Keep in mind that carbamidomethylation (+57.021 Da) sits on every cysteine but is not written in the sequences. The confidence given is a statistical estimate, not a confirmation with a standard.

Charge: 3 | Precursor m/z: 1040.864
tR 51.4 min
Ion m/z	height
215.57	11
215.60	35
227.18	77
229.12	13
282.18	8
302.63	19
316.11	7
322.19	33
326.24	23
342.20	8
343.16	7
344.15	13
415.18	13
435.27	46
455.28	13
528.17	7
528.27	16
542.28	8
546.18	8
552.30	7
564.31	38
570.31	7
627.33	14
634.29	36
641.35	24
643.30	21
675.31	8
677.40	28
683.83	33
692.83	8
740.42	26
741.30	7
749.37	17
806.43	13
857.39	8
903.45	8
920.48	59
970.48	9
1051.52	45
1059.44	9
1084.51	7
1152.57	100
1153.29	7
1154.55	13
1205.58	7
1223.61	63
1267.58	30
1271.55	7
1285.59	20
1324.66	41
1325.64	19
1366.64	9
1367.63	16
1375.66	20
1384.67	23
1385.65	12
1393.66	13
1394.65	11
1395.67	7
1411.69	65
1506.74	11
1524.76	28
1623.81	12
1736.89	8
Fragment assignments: 227.18 = b2, 229.12 = internal VE, 316.11 = internal EDA, 322.19 = y2, 326.24 = b3, 342.20 = internal IVE, 344.15 = internal VED, 415.18 = internal VEDA, 435.27 = y3, 455.28 = b4, 552.30 = b5-H2O, 564.31 = y4, 570.31 = b5, 641.35 = b6, 677.40 = y5, 740.42 = b7, 806.43 = y6, 903.45 = y7-NH3, 920.48 = y7, 1051.52 = y8, 1084.51 = b10, 1152.57 = y9, 1205.58 = y10-H2O, 1223.61 = y10, 1267.58 = b12-H2O, 1285.59 = b12, 1324.66 = y11, 1366.64 = b13-H2O, 1367.63 = b13-NH3, 1384.67 = b13, 1393.66 = y12-H2O, 1394.65 = y12-NH3, 1411.69 = y12, 1524.76 = y13
Top candidate: LIVEDAVNDDNSVIVLSTATMNELELFR - secure
Modifications: none
Formula: C135H222N34O48S
Backbone bonds with an ion: 21 of 27
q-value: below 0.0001
Protein: vesicle-fusing ATPase (EmuJ_000471600, A0A068XZ47)
Location: 21-48
Taxon: Echinococcus multilocularis
Observed mass: 3119.570 Da
Stretches of unproven order: N8-D10, N11-S12, I14-V15, F27-R28

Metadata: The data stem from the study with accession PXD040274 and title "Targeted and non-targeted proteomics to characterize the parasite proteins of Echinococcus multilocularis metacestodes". The origin of the sample is Echinococcus multilocularis. Sample details: material: metacestode vesicle tissue; method: nanoLC C18, Q Exactive, data-dependent label-free. Enzyme: trypsin. Fragmentation by HCD.